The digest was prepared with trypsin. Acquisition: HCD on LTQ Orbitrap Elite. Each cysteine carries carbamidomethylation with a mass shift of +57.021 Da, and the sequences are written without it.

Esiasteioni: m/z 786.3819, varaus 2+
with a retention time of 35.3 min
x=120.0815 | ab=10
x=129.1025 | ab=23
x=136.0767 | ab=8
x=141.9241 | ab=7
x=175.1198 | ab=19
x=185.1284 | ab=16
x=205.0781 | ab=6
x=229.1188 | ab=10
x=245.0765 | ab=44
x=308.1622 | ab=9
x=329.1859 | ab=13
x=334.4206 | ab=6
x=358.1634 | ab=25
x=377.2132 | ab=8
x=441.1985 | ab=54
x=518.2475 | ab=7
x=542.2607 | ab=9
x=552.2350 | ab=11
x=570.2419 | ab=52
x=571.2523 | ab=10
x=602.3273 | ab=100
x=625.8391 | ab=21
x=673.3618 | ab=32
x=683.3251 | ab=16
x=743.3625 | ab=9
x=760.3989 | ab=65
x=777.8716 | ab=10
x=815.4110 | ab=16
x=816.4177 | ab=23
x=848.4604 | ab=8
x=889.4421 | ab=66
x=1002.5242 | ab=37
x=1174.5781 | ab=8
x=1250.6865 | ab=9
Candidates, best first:
1. (pyro)-QTLDELESAPQTTR | 99%
Mods: cyclisation to pyroglutamate on the N-terminus; Chemical formula: C65H106N18O27; Share of listed intensity explained: 74%; Neutral mass: 1570.749 Da; Stretches of unproven order: Q1-D4, P10-Q11
What each peak is:
602.33	y5
889.44	y8
760.40	y7
441.20	b4
570.24	b5
245.08	int. DE
1002.52	y9
673.36	y6
358.16	int. LDE
175.12	y1
683.33	b6
552.24	b5-H2O
777.87	precursor-NH3++
229.12	int. LD
308.16	b3-H2O
743.36	y7-NH3
377.21	y3